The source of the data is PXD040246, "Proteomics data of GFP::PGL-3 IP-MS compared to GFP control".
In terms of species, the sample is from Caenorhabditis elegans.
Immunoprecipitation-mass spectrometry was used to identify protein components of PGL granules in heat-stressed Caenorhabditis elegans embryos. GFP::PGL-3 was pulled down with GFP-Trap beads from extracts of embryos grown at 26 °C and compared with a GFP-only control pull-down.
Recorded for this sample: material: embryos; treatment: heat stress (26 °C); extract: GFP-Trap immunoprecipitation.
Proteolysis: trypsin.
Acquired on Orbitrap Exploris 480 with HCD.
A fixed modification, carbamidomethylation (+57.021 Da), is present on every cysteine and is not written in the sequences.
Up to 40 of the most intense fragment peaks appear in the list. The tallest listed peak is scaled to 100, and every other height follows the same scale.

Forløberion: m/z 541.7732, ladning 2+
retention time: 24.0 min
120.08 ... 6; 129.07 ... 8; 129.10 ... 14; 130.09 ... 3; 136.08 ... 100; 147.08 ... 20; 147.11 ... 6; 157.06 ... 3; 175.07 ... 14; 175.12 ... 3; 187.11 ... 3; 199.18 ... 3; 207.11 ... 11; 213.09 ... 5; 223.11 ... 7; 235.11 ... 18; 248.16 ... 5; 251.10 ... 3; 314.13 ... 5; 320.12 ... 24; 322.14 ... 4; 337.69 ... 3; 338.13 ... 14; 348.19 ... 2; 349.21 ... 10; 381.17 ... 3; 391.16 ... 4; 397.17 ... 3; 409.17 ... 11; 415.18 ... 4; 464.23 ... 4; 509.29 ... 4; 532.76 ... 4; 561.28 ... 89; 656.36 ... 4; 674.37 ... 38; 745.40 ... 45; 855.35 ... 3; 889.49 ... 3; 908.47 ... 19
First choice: SSYALPDTTK (0.99)
Mods: none | Molecular formula: C47H75N11O18 | Calculated mass: 1081.5292 Da | Precursor mass error: +2.5 ppm | Explained intensity: 93% | Bonds covered: 8 of 9 | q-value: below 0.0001 | Protein: Actin (arp-1, Q9NA98) | Taxon: Caenorhabditis elegans | Order not shown by the fragments: none
Annotated peaks:
y1-H2O+: 129.10
y1-NH3+: 130.09
Y immonium: 136.08
a2+: 147.08
y1+: 147.11
b2-H2O+: 157.06
b2+: 175.07
int(YA-CO): 207.11
int(PD): 213.09
int(SY-CO): 223.11
int(YA): 235.11
y2+: 248.16
int(SY): 251.10
int(PDT): 314.13
b3-H2O+: 320.12
int(SYA): 322.14
y6++: 337.69
b3+: 338.13
int(YAL): 348.19
y3+: 349.21
a4+: 381.17
b4-H2O+: 391.16
b4+: 409.17
int(PDTT): 415.18
y4+: 464.23
parent-H2O++: 532.76
y5+: 561.28
y6-H2O+: 656.36
y6+: 674.37
y7+: 745.40
y8+: 908.47